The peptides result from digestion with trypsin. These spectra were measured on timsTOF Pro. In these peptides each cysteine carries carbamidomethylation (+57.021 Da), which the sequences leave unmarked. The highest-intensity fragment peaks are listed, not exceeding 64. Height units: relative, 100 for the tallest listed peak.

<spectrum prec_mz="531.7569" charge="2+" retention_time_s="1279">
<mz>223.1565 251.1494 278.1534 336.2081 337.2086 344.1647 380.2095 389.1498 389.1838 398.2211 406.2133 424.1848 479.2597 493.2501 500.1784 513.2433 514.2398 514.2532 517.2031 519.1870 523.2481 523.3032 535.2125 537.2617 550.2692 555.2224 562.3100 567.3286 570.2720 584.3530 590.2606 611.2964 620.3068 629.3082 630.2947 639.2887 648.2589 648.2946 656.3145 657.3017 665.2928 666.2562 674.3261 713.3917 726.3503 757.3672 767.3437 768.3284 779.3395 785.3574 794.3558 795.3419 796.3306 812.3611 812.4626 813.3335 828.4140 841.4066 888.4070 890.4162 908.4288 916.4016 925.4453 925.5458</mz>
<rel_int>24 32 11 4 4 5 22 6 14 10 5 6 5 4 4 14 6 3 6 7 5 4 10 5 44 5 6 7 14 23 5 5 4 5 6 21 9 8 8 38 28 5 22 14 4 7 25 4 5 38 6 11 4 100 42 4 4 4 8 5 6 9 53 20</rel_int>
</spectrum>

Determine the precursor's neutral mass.
1061.499 Da, the result of (m/z minus 1.00728) times 2.

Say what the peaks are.
ion	m/z
y4	493.2501
y5 +G	550.2692
y6 +D	665.2928
y7 +F	812.3611
y8 +L	925.4453
b2 +HL	251.1494
b3 +F	398.2211
b4 +D	513.2433
b5 +G	570.2720
b8 +AQM[+15.9949]	916.4016
y6-NH3	648.2589
y7-H2O	794.3558
y7-NH3	795.3419
y8-NH3	908.4288
b3-H2O	380.2095
a2	223.1565
a8	888.4070
p-NH3++	523.2481

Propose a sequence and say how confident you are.
1. HLFDGAQM[+15.9949]K 99%